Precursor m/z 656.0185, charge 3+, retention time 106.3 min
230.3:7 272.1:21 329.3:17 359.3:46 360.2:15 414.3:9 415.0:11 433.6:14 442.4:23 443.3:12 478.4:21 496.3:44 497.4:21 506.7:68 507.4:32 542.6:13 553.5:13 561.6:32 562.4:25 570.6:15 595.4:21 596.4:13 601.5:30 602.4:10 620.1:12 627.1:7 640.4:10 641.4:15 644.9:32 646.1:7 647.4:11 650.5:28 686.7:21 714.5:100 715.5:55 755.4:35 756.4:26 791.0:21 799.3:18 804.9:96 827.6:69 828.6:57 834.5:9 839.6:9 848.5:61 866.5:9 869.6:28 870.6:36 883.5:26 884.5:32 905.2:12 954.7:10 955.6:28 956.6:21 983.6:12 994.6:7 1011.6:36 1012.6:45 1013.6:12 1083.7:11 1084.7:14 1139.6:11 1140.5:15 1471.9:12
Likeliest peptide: [+229.1629]-LEELIQGAQC[+57.0215]VHSPR
Conf.: near certain
Not ruled out: n/a
Modifications: a TMT 6/10/11-plex tag on the N-terminus and carbamidomethylation on C10; Molecular formula: C81[13C]4H141N24[15N]O26S; Theoretical neutral mass: 1965.0305 Da; Bond coverage: 11 of 14; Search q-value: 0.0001; Species: Homo sapiens; Measured neutral mass: 1965.034 Da; Order not fixed by the main ion series: L1-E3, P14-R15
Fragment matches: 272.1 = y2; 359.3 = y3; 360.2 = y3+i; 414.3 = b5^2; 442.4 = y7^2; 496.3 = y4; 506.7 = b7^2 or y9^2; 542.6 = b8^2; 570.6 = y10^2; 595.4 = y5; 601.5 = b3; 602.4 = b3+i; 627.1 = y11^2; 686.7 = b10^2; 714.5 = b4; 715.5 = b4+i; 755.4 = y6; 804.9 = b12^2; 827.6 = b5; 883.5 = y7; 955.6 = b6; 956.6 = b6+i; 1011.6 = y9; 1012.6 = b7; 1013.6 = b7+i; 1083.7 = b8; 1139.6 = y10

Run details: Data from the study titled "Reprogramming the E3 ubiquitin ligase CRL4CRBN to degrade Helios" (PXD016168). Sampled organism(s): Homo sapiens. The sample: run type: fraction series; strain: Jurkat; material: cells; health: T-cell acute lymphoblastic leukemia cell line; time: 4 hours; tmt channels: vehicle (DMSO) x3, ALV1 1 µM, ALV2 1 µM; fraction: 11. The protein sample was treated with trypsin for digestion. Fragmentation was carried out by CID, with Orbitrap Fusion Lumos as the instrument. Expect fragment mass errors of up to 0.5 m/z.